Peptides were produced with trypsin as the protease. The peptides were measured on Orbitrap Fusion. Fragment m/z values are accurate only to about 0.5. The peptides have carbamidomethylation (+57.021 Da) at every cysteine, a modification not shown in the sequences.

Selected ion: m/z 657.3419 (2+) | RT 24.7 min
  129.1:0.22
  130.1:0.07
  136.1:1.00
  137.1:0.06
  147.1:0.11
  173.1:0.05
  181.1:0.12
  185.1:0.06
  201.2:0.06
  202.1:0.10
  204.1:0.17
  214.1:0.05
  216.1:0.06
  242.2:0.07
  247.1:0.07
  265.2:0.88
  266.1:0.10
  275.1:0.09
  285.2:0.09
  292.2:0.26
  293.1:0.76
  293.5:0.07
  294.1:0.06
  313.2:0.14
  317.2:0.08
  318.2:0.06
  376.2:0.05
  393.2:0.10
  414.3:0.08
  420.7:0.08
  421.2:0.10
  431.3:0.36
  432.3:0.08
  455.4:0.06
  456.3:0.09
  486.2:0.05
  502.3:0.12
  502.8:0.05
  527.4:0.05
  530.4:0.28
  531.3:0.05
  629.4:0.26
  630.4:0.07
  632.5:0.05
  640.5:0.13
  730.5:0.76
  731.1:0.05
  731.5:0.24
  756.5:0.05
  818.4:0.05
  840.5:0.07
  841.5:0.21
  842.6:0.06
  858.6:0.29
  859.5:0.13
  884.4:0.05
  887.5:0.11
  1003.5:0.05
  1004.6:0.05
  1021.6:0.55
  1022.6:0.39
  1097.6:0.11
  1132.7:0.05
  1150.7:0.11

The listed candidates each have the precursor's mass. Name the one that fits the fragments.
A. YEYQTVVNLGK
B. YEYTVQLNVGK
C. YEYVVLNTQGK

The answer is A, YEYQTVVNLGK. Matched b and y ion counts: 13 for A, 9 for B and 7 for C.

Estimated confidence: near certain
Identified fragments:
  265.2 a2
  730.5 y7
  293.1 b2
  1021.6 y9
  1022.6 y9 13C
  431.3 y4
  858.6 y8
  530.4 y5
  629.4 y6
  129.1 y1-H2O
  841.5 y8-NH3
  204.1 y2
  859.5 y8 13C
  502.3 y9-H2O++
  147.1 y1
  1150.7 y10
  456.3 b3
  275.1 b2-H2O
  414.3 y4-NH3
  317.2 y3
  432.3 y4 13C
  630.4 y6 13C
  840.5 y8-H2O
  842.6 y8-NH3 13C
  1004.6 y9-NH3
  1132.7 y10-H2O
  1003.5 y9-H2O
  531.3 y5 13C